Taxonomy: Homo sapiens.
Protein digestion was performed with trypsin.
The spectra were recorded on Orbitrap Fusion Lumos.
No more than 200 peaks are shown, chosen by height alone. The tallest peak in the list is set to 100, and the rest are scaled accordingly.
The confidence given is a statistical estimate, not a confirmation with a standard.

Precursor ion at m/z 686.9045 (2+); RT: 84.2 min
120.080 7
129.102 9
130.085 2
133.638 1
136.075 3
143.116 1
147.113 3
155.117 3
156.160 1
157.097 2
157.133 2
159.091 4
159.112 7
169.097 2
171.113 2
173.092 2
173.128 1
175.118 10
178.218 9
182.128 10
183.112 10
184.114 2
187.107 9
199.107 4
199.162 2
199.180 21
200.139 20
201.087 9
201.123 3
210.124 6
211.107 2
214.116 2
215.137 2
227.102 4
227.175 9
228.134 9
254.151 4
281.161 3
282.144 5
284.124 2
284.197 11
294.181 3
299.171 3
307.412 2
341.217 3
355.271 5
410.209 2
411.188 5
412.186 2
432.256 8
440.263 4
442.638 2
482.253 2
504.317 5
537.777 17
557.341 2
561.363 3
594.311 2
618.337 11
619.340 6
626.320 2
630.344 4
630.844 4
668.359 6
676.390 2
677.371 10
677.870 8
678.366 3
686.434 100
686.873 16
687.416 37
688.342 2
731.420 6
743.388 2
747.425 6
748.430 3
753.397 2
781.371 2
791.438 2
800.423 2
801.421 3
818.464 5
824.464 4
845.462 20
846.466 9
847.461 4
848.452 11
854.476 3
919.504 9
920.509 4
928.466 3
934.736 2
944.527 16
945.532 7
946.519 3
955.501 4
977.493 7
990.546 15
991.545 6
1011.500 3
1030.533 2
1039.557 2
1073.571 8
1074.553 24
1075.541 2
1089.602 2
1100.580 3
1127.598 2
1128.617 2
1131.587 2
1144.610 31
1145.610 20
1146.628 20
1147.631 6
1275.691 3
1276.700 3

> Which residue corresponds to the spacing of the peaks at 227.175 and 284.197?
Measured gap 57.022 versus residue mass 57.021: a match to glycine (G).

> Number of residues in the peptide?
14 residues in total.

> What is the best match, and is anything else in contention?
LIGVATAADTLVTK
Est. probability: 99%

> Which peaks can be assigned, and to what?
- 147.113: y(1)
- 561.363: y(5)
- 676.390: y(6)
- 747.425: y(7)
- 818.464: y(8)
- 919.504: y(9)
- 990.546: y(10)
- 1089.602: y(11)
- 1146.628: y(12)
- 227.175: b(2)
- 284.197: b(3)
- 129.102: y(1)-H2O
- 130.085: y(1)-NH3
- 801.421: y(8)-NH3
- 1128.617: y(12)-H2O
- 199.180: a(2)
- 228.134: int. GVA
- 341.217: int. IGVA
- 748.430: y(7) isotope
- 920.509: y(9) isotope
- 991.545: y(10) isotope
- 1147.631: y(12) isotope

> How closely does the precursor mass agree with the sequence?
The calculated value is m/z 686.9059, and the resulting error is -2.1 ppm.

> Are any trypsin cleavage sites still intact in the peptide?
None.

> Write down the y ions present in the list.
y1, y5, y6, y7, y8, y9, y10, y11 and y12.